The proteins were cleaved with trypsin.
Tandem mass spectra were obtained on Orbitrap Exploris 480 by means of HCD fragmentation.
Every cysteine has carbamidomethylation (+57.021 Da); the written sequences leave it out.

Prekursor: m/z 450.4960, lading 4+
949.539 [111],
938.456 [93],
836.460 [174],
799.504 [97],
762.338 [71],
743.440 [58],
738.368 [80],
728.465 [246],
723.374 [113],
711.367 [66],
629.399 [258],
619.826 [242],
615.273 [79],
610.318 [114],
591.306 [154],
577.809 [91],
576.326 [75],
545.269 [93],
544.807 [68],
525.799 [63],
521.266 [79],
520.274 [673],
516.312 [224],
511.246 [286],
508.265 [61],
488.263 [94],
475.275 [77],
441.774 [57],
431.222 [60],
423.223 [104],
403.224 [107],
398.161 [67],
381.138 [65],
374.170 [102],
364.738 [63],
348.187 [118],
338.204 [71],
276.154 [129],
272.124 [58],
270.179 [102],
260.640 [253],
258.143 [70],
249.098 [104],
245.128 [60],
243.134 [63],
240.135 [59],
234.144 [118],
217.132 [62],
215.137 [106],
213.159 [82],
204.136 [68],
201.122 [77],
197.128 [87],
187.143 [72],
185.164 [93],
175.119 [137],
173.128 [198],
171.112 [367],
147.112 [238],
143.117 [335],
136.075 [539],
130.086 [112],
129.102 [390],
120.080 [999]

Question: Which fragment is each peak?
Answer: 147.112 y1; 234.144 y2; 348.187 y3; 511.246 y4; 610.318 y5; 711.367 y6; 488.263 b8(2+); 544.807 b9(2+); 129.102 y1-H2O; 130.086 y1-NH3; 249.098 b2-NH3; 136.075 imm(Y)

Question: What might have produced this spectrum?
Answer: QHIEKPLEITVYNSK
Certainty: firm

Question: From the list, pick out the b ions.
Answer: b8 and b9.